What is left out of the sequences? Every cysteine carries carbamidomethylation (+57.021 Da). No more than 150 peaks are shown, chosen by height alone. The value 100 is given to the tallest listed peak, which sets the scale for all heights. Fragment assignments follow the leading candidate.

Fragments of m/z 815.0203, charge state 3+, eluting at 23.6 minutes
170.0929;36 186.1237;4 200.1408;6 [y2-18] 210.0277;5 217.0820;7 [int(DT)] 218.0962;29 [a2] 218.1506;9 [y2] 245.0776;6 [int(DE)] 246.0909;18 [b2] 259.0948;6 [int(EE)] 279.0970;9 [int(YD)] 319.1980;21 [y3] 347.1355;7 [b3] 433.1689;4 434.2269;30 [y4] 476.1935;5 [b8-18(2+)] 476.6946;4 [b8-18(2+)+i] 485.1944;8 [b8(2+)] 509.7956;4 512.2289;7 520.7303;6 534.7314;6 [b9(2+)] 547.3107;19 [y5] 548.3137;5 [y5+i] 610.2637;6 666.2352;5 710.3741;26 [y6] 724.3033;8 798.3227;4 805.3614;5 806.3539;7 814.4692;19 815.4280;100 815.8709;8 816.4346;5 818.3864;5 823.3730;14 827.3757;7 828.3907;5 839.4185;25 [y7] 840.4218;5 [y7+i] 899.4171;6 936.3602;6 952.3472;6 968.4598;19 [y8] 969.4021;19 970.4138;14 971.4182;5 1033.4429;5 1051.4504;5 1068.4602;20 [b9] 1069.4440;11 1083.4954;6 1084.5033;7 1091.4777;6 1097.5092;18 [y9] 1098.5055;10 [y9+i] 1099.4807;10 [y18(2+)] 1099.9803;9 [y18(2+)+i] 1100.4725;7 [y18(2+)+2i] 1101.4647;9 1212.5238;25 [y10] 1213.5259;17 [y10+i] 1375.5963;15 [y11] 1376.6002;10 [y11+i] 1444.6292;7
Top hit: NMTQNHENVYDEEEYIDTAK
Est. probability: 99%
Modifications: none | Formula: C102H151N27O41S | Mass error: +4.5 ppm | Intensity explained: 52% | Bond coverage: 13 of 19 | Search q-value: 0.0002

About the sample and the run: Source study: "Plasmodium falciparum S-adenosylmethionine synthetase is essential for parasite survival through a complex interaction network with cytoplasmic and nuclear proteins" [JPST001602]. The sample: organism: Plasmodium falciparum; strain: NF54; extract: streptavidin pull-down of biotinylated proteins; method: nanoLC-MS/MS Orbitrap Exploris 480 DDA positive mode. The proteins were cleaved with trypsin. Acquired with HCD fragmentation.